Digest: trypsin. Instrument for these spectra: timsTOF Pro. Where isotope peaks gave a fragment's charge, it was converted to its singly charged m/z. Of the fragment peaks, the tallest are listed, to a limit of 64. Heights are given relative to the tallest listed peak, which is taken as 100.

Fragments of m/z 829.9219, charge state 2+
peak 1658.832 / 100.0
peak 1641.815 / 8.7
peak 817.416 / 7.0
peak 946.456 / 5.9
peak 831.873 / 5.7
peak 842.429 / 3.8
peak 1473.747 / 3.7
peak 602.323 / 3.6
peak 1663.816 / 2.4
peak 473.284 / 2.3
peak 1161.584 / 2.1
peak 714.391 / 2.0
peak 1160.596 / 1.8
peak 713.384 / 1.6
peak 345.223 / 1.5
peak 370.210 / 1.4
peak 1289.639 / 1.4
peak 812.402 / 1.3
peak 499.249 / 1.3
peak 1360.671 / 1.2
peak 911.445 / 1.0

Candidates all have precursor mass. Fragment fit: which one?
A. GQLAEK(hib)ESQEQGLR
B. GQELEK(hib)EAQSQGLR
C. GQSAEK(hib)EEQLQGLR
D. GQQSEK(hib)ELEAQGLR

A
b and y ions with a match: 13 for A, 3 for B, 3 for C and 3 for D.

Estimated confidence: 90%
What each peak is: 345.223 y3, 473.284 y4, 602.323 y5, 817.416 y7, 946.456 y8, 1160.596 y9, 1289.639 y10, 1360.671 y11, 1473.747 y12, 370.210 b4, 499.249 b5, 713.384 b6, 842.429 b7, 911.445 b8-H2O, 1658.832 prec